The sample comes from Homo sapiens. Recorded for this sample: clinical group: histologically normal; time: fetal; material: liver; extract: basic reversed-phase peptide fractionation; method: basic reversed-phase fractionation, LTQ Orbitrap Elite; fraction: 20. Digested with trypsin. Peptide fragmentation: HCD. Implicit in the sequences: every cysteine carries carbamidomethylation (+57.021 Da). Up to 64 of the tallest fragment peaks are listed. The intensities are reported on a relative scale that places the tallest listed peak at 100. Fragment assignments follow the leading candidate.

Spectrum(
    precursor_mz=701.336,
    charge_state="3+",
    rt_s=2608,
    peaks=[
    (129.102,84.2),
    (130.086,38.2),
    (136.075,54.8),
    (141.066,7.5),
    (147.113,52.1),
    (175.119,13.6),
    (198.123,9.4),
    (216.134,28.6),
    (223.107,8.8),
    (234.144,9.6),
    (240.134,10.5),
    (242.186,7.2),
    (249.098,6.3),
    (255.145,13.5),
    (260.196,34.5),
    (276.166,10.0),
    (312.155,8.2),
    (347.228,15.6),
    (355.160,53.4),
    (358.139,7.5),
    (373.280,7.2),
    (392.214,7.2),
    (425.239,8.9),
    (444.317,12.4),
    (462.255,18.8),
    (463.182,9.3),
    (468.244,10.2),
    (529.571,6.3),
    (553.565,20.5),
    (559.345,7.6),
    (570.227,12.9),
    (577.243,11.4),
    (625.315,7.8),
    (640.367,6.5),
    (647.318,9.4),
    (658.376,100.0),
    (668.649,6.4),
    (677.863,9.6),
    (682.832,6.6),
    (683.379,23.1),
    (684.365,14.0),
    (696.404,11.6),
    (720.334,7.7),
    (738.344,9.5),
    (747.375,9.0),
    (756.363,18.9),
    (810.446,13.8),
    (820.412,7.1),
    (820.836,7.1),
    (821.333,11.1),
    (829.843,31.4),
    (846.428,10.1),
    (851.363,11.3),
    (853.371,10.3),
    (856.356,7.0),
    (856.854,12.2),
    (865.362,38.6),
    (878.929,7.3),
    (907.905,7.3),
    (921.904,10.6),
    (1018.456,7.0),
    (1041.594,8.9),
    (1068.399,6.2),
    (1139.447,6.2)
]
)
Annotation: y1-H2O (129.10), y1-NH3 (130.09), Y immonium (136.08), y1 (147.11), int. SK-H2O (198.12), int. SK (216.13), y2-H2O (242.19), y2 (260.20), b3-H2O (358.14), y3 (373.28), y4 (444.32), b4 (463.18), y5 (559.35), y11(2+) (625.32), y12(2+) (682.83), y6 (696.40), b6-H2O (720.33), b6 (738.34), y13(2+) (756.36), y7 (810.45), y14(2+) (820.41), b14-H2O(2+) (820.84), b14-NH3(2+) (821.33), b14(2+) (829.84), b7 (853.37), b15-H2O(2+) (856.36), b15-NH3(2+) (856.85), b15(2+) (865.36), b16(2+) (921.90)
Best hit: (pyro)-QTYSKFDTNSHNHDALLK
Match probability: 0.99
Modifications: cyclisation to pyroglutamate on the N-terminus; Calculated monoisotopic mass: 2100.9865 Da; Matched intensity: 53%; Observed mass: 2100.986 Da; Residues the ladder does not order: Q1-S4, T8-H11